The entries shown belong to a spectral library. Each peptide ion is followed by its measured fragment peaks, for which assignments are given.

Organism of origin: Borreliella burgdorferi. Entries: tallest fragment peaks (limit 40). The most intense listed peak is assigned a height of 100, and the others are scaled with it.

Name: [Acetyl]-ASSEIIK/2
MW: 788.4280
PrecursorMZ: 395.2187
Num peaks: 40
72.081 8
74.060 43
84.045 15 immonium E-H2O
84.081 16 immonium K-NH3
86.097 82 immonium L/I
101.071 19
102.055 19 immonium E
129.066 13
129.103 28 y1-H2O
130.087 22 y1-NH3
143.118 28
145.098 100
147.077 30
147.113 52 y1
159.113 31
173.093 32 a2
173.129 13
175.072 13
199.181 9
201.087 8 b2
215.140 22
227.176 10
243.135 50
260.198 55 y2
314.172 15
330.167 12 internal SEI
356.219 32 internal EII
373.282 22 y3
427.256 8
428.259 10
487.369 12
488.284 12
502.325 24 y4
598.402 8
603.373 11
615.409 27
616.412 39
619.325 13
687.449 21
702.441 9
Estimated confidence: 0.90